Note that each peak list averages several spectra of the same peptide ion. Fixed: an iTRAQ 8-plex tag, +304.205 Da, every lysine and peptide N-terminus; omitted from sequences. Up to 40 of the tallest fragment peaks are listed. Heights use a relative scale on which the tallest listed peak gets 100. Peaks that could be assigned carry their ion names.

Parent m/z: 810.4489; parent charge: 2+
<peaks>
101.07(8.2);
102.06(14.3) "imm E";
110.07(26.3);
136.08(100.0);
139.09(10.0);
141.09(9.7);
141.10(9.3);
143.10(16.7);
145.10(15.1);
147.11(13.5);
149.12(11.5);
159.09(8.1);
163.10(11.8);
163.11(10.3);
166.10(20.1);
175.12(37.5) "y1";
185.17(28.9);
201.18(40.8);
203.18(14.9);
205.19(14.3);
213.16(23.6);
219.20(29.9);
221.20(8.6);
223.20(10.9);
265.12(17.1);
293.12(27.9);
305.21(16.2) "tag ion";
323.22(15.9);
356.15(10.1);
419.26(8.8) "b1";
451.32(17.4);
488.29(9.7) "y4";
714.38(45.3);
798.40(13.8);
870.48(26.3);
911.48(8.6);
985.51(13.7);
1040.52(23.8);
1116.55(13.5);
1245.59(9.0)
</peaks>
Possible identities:
  NATLEVAEALER 0.90
Modifications: only the fixed ones
Formula: C62[13C]7H118N19[15N]O24
Theoretical neutral mass: 1618.8833 Da
Bonds covered: 3 of 11
Protein: ATP-dependent RNA helicase DeaD (deaD, P0A9P6)
Residues: 256-267
Taxon: Escherichia coli

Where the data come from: Organism(s): Escherichia coli. Fragmentation | HCD.